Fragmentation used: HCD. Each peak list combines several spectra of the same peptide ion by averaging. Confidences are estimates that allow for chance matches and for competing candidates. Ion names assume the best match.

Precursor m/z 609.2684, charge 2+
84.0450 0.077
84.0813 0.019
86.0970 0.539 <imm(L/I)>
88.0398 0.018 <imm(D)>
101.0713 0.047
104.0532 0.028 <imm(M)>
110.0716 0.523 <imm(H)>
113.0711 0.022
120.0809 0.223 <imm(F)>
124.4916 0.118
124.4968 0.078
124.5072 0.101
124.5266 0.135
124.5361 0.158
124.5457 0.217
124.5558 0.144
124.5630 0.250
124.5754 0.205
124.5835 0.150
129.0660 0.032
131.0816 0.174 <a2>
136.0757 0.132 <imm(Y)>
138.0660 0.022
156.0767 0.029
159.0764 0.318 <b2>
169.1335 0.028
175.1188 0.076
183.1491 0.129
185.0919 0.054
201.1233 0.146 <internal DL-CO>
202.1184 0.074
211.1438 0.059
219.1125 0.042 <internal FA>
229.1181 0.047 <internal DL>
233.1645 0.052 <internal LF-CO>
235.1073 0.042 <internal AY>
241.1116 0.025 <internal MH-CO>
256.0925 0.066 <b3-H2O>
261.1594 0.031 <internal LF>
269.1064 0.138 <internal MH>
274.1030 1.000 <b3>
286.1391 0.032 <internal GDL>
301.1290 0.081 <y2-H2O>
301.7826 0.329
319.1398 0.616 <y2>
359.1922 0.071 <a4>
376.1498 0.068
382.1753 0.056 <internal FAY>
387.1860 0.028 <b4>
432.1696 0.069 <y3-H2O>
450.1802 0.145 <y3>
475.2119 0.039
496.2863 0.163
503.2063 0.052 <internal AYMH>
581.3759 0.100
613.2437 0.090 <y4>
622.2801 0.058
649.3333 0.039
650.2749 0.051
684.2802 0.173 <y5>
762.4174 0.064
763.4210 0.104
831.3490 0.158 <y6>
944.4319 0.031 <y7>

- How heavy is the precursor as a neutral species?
  From (m/z − 1.00728) × 2 we get 1216.522 Da.

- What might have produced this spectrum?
  TGDLFAYMHY
Posterior probability: 99%

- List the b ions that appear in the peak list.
  b2, b3 and b4.

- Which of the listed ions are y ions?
  y2, y3, y4, y5, y6 and y7.

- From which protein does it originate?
  Acetylornithine/succinyldiaminopimelate aminotransferase (argD, P18335), residues 235 to 244.

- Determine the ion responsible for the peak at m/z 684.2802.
  m/z 684.2802: y5, the last 5 residues (AYMHY), charge 1+.